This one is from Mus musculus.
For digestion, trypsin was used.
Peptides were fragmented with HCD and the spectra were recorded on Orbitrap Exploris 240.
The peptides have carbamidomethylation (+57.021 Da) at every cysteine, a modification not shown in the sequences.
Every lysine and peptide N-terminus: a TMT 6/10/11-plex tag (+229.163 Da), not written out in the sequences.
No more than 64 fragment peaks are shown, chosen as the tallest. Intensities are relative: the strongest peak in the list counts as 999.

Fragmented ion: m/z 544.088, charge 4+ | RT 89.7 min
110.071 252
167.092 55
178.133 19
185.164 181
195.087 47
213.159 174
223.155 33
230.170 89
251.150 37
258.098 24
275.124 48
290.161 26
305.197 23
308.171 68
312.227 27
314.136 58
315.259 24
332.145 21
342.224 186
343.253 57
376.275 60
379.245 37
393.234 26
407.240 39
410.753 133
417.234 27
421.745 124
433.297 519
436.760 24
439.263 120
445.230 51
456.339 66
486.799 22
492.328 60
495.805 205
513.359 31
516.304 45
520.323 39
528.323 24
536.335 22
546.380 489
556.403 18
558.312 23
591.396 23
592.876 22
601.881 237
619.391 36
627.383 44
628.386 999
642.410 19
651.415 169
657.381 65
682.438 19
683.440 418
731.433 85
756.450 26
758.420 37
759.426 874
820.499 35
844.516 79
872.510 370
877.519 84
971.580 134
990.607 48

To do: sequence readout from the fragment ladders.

From precursor m/z 544.088 and charge 4+, the neutral mass comes to 2172.323 Da.

In the y series, reading runs from the C-terminus and begins at water plus a proton (19.018):
y1 376.275: +357.257 = K(+229.16)
y2 433.297: +57.022 = G
y3 546.380: +113.083 = L/I
y4 683.440: +137.060 = H
y5 820.499: +137.059 = H
y6 877.519: +57.020 = G
y7 990.607: +113.088 = L/I
Spacing between the final y ion and MH+: 1182.72 = unidentified residues

b series from the N-terminal end, starting value H+ (1.007):
b1 343.253: +342.246 = L/I with the terminal +229.16
b2 456.339: +113.086 = L/I
b3 513.359: +57.020 = G
b4 628.386: +115.027 = a mass that would fit D
b5 759.426: +131.040 = M
b6 872.510: +113.084 = L/I
b7 971.580: +99.070 = V

Joining the ladders at b 971.580 and y 990.607: 212.15 = a gap that fits L/I + V (order open)

That gives LLG[115.027 Da]MLV[212.15 Da]LGHHLGK; these steps do not settle the rest. L is written for L/I.

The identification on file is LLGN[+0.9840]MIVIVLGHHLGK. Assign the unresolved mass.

115.027 Da is N[+0.9840], whose residues add up to 115.027.
212.15 Da is IV, whose residues add up to 212.152.
The whole peptide comes to 2172.322 Da, against 2172.323 measured.

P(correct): 99%
Interpreted peaks: 110.07 [imm(H)]; 167.09 [int(GH-CO)]; 185.16 [int(IV-CO)]; 195.09 [int(GH)]; 213.16 [int(IV)]; 223.16 [int(HL-CO)]; 230.17 [cleaved tag]; 251.15 [int(HL)]; 275.12 [int(HH)]; 308.17 [int(LGH)]; 312.23 [int(VIV)]; 315.26 [a1]; 332.15 [int(GHH)]; 342.22 [y4(2+)]; 343.25 [b1]; 376.28 [y1]; 407.24 [int(VLGH)]; 410.75 [y5(2+)]; 433.30 [y2]; 439.26 [y6(2+)]; 445.23 [int(LGHH)]; 456.34 [b2]; 495.81 [y7(2+)]; 513.36 [b3]; 546.38 [y3]; 601.88 [y9(2+)]; 628.39 [b4]; 651.42 [y10(2+)]; 683.44 [y4]; 731.43 [a5]; 759.43 [b5]; 820.50 [y5]; 844.52 [a6]; 872.51 [b6]; 877.52 [y6]; 971.58 [b7]; 990.61 [y7]